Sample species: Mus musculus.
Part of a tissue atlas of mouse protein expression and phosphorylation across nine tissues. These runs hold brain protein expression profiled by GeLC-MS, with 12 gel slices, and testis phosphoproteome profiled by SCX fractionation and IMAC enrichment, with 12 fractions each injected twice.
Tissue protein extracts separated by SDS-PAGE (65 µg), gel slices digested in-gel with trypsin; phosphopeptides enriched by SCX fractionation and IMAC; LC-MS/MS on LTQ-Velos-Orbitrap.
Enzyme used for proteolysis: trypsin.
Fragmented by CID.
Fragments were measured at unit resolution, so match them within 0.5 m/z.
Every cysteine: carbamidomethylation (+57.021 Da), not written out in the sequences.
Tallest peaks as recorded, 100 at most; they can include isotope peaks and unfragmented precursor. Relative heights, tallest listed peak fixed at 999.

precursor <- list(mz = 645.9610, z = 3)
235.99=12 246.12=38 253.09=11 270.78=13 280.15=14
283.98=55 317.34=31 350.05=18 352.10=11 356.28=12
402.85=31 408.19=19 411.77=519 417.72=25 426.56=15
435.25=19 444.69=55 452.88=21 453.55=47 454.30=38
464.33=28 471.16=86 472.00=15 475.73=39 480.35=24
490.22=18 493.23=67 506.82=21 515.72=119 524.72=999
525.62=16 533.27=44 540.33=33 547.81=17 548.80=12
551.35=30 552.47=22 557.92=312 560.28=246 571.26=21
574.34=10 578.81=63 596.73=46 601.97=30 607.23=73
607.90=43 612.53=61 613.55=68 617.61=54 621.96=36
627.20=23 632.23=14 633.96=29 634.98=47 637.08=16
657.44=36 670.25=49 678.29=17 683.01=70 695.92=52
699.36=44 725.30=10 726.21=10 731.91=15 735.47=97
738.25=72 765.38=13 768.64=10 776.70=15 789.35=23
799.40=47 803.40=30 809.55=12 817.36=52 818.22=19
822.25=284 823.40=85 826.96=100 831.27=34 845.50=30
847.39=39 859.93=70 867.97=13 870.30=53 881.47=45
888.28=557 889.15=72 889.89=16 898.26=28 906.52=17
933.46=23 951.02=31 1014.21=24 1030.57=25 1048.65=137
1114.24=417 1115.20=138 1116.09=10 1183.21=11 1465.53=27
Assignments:
246.12 y2
283.98 b3
411.77 y8++
444.69 b9++
471.16 y5
472.00 y5 iso1
475.73 y10-H3PO4++
493.23 b10++
515.72 y10-H2O++
524.72 y10++
540.33 y6-H3PO4
557.92 b11++
560.28 y11++
627.20 y7-H3PO4
633.96 y12++
670.25 b7
699.36 y13++
817.36 b8
818.22 b8 iso1
822.25 y8
823.40 y8 iso1
826.96 y16++
870.30 b9-H2O
881.47 b18++
888.28 b9
889.15 b9 iso1
1114.24 b11
1115.20 b11 iso1
1465.53 b14
Suggested sequence: SPVPASMFAPEPSS[Phospho]PGAAR
Certainty: favoured
Not ruled out: SPVPASMFAPEPS[Phospho]SPGAAR, outside chance
The fragments leave the site open.
Taxon: Mus musculus; Precursor neutral mass: 1934.861 Da